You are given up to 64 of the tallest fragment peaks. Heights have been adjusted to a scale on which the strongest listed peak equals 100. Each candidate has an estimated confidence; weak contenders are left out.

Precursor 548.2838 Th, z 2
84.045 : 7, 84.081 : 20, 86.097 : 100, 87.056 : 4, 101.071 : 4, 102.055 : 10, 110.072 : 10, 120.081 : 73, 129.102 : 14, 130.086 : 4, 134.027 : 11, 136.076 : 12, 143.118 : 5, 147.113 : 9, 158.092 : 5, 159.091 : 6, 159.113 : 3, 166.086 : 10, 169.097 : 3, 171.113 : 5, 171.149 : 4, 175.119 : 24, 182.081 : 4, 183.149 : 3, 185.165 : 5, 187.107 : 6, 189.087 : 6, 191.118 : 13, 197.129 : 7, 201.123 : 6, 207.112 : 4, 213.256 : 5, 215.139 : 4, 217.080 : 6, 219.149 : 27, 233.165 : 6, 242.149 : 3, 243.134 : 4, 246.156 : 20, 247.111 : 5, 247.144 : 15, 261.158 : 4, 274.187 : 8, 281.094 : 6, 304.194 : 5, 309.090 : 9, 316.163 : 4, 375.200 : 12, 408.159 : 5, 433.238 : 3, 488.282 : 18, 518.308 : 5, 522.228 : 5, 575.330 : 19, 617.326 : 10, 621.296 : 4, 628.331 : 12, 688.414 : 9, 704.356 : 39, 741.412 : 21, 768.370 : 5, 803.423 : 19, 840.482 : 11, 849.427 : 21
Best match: VFC[Carboxymethyl]IGPVFR
Match probability: 90%
Competing matches: none
PTMs: carboxymethylation on C3
Chemical formula: C52H78N12O12S
Precursor mass error: -4.8 ppm
Matched intensity: 45%
Bonds covered: 5 of 8
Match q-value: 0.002
Ions assigned:
86.10: imm L/I
120.08: imm F
143.12: int IG-CO
158.09: y1-NH3
171.11: int IG
175.12: y1
197.13: int PV
219.15: a2
247.14: b2
281.09: int FC[Carboxymethyl]-CO
309.09: int FC[Carboxymethyl]
408.16: b3
518.31: y4
575.33: y5
688.41: y6
849.43: y7
Another precursor seems to contribute: KQELELVVSELEAR (3+, m/z 548.30): y2 246.16, y3 375.20, y4 488.28, y5 617.33, b5 628.33, y6 704.36, b6 741.41, y7 803.42, b7 840.48

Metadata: The study covers Callithrix jacchus and Mus musculus. Sample details: health: normal; time: adult; extract: postsynaptic density fraction. Digestion protease: trypsin. Spectra from Q Exactive HF-X, fragmentation method HCD.